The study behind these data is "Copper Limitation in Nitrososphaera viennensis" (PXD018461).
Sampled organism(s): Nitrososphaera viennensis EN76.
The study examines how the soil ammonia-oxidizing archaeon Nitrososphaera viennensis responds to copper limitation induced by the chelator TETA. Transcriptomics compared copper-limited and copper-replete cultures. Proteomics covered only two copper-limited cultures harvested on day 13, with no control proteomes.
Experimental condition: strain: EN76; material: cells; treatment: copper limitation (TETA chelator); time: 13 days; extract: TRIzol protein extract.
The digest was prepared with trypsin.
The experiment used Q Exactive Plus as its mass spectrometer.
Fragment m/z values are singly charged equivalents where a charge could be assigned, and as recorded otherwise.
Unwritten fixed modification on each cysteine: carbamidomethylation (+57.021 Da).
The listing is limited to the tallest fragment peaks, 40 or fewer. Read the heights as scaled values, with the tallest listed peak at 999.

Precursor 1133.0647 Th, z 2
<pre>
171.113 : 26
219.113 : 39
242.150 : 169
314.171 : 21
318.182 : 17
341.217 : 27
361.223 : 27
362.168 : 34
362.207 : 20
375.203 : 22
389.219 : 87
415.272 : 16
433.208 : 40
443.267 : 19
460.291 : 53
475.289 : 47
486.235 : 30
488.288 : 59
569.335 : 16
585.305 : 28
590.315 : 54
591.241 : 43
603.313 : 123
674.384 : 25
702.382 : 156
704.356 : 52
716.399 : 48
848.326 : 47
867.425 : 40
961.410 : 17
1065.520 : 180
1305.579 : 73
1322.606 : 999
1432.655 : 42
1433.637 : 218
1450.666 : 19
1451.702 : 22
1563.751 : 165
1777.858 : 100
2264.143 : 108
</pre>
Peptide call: GLAFVDVLQPCPTYNDINTK
Chance of being right: 99%
Modified residues: only the fixed ones
Theoretical neutral mass: 2264.1147 Da
Matched intensity: 89%
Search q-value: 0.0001
Neutral mass: 2264.115 Da
Explained peaks: [(362.207, "y(3)"), (475.289, "y(4)"), (590.315, "y(5)"), (704.356, "y(6)"), (867.425, "y(7)"), (1065.520, "y(9)"), (1322.606, "y(11)"), (1450.666, "y(12)"), (1563.751, "y(13)"), (1777.858, "y(15)"), (171.113, "b(2)"), (242.150, "b(3)"), (389.219, "b(4)"), (488.288, "b(5)"), (603.313, "b(6)"), (702.382, "b(7)"), (1305.579, "y(11)-NH3"), (1432.655, "y(12)-H2O"), (1433.637, "y(12)-NH3"), (585.305, "b(6)-H2O"), (361.223, "a(4)"), (460.291, "a(5)"), (674.384, "a(7)"), (219.113, "int(AF)"), (314.171, "int(VDV)"), (318.182, "int(AFV)"), (341.217, "int(VLQ)"), (433.208, "int(AFVD)"), (591.241, "int(PTYND)")]